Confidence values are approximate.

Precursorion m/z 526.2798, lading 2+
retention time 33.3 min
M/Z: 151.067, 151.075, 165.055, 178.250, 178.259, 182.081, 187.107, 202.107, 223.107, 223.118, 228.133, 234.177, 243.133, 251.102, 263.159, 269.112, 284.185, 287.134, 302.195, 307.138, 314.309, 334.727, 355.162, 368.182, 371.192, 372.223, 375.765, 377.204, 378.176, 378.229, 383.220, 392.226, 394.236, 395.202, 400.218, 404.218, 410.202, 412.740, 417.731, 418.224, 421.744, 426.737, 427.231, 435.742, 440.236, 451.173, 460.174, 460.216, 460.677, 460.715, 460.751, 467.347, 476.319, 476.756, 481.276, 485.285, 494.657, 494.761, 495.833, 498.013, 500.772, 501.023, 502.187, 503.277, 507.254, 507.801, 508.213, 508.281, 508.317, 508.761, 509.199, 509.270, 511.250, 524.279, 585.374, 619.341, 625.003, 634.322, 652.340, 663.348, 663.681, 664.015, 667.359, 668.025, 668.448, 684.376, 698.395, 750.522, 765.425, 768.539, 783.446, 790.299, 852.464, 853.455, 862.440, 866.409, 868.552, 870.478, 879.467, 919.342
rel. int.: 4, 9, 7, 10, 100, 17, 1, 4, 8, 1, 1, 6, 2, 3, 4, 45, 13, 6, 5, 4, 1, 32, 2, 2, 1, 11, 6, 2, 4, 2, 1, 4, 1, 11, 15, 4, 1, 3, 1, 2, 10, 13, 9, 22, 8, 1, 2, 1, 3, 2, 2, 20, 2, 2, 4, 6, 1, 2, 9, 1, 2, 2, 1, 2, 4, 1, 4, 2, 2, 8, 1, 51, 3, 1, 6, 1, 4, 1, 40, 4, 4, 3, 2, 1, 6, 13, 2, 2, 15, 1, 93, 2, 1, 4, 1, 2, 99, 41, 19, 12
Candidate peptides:
1. ATNLQRVSY (confidence 0.99)
Calculated monoisotopic mass: 1050.5458 Da
Explained intensity: 42%
Bond coverage: 7 of 8
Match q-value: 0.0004
Protein: ATP-dependent RNA helicase DDX42 (DDX42, Q86XP3)
Protein positions: 395-403
Residues whose order the peaks leave open: A1-T2
Matched peaks:
mz,ion
182.081,y1
187.107,internal VS
228.133,internal NL
251.102,y2-H2O
269.112,y2
287.134,b3
368.182,y3
372.223,a4
392.226,b7++
400.218,b4
426.737,b8-H2O++
427.231,b8-NH3++
435.742,b8++
440.236,y7++
507.254,y4-NH3
511.250,b5-NH3
524.279,y4
652.340,y5
684.376,b6
765.425,y6
783.446,b7
852.464,b8-H2O
853.455,b8-NH3
862.440,y7-NH3
870.478,b8
879.467,y7

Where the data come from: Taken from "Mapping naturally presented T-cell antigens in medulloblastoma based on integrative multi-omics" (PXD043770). Organism of origin: Homo sapiens. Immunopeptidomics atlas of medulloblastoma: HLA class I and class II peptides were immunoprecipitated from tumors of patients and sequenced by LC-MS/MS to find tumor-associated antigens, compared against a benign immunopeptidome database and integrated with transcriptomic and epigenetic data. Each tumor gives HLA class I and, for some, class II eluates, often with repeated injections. Recorded for this sample: material: brain tumor tissue; clinical group: medulloblastoma; extract: HLA class I immunoprecipitation (W6/32). Which protease was used? None; the peptides were measured undigested. Tandem mass spectra were obtained on Orbitrap Fusion Lumos by means of CID fragmentation.